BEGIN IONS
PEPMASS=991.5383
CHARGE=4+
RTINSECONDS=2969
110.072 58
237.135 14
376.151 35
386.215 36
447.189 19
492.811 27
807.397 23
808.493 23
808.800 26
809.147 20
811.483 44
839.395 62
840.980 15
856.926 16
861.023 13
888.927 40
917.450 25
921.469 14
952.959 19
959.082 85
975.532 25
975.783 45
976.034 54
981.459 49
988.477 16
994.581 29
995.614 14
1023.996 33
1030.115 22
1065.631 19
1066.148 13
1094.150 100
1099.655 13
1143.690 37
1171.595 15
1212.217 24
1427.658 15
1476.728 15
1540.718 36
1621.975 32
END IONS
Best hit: (tmt)-M(ox)GFAEEAPYDAIHVGAAAPVVPQALIDQLK(tmt)PGGR, probability 0.90
Calculated mass: 3962.1130 Da
Precursor mass error: +2.8 ppm
Explained intensity: 76%
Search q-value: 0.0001
Protein's organism: Rattus norvegicus
Order not shown by the fragments: M1-A7, P8-A11, P19-V20, P22-I26, Q28-K30, P31-R34
Fragment ions: 1094.150 -> y20++ | 959.082 -> y16++ | 839.395 -> b13++ | 110.072 -> imm H | 981.459 -> b7 | 811.483 -> y13++ | 888.927 -> b14++ | 1143.690 -> y21++ | 1540.718 -> b12 | 386.215 -> y4 | 376.151 -> internal PYD | 1023.996 -> b18++ | 1621.975 -> y13 | 994.581 -> y17++ | 492.811 -> y7++ | 917.450 -> b15++ | 1212.217 -> y22++ | 1030.115 -> y18++ | 1065.631 -> y19++ | 952.959 -> b16++ | 447.189 -> internal APYD | 988.477 -> b17++ | 1476.728 -> b12-CH4SO | 1427.658 -> b11 | 1171.595 -> b21++ | 237.135 -> internal HV | 861.023 -> y14++ | 1099.655 -> y8

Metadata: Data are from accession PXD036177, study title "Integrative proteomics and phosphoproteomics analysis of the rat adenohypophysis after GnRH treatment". organism=Rattus norvegicus. Recorded for this sample: material: adenohypophysis; multiplexed conditions: negative control and GnRH (gonadorelin) treated. Peptides were generated by digestion with trypsin. Acquisition: HCD on Q Exactive HF.